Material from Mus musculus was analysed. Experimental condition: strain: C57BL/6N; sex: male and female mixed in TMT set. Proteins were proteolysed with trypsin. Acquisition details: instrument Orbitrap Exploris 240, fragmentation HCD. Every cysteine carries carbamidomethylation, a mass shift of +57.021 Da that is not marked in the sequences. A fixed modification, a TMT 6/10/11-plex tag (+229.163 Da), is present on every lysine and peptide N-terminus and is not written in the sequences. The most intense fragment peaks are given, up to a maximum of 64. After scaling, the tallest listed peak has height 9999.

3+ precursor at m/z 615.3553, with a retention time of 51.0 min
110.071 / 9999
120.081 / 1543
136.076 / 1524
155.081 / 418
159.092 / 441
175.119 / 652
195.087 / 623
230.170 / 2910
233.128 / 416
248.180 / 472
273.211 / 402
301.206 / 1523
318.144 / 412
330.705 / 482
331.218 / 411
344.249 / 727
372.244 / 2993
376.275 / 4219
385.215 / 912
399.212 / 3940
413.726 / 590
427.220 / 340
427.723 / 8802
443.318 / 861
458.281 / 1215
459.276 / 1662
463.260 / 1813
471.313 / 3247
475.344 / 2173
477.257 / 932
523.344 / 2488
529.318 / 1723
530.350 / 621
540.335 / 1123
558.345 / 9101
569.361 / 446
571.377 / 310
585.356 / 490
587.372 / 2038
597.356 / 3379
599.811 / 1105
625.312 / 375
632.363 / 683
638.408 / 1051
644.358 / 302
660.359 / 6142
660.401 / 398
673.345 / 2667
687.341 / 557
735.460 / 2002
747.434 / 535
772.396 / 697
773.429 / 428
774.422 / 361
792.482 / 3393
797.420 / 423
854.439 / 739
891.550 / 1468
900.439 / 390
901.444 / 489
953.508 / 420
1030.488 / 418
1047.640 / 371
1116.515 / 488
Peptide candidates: {"IDAMHGVVGPYVK": "99%"}
Mods: only the fixed ones
Calculated mass: 1843.0432 Da
Precursor mass error: +0.5 ppm
Intensity explained: 53%
Backbone bonds with an ion: 11 of 12
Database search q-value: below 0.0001
From protein: Phosphoglucomutase-1 (Pgm1, Q9D0F9)
Measured neutral mass: 1843.044 Da
Order not fixed by the main ion series: I1-D2
Matched peaks: 110.07 immonium H; 136.08 immonium Y; 155.08 GP internal; 195.09 HG internal; 230.17 intact tag; 318.14 GPY internal; 376.28 y1; 399.21 b5++; 427.72 b6++; 458.28 b2; 475.34 y2; 477.26 b7++; 529.32 b3; 632.36 a4; 638.41 y3; 660.36 b4; 735.46 y4; 792.48 y5; 797.42 b5; 854.44 b6; 891.55 y6; 953.51 b7; 1047.64 y8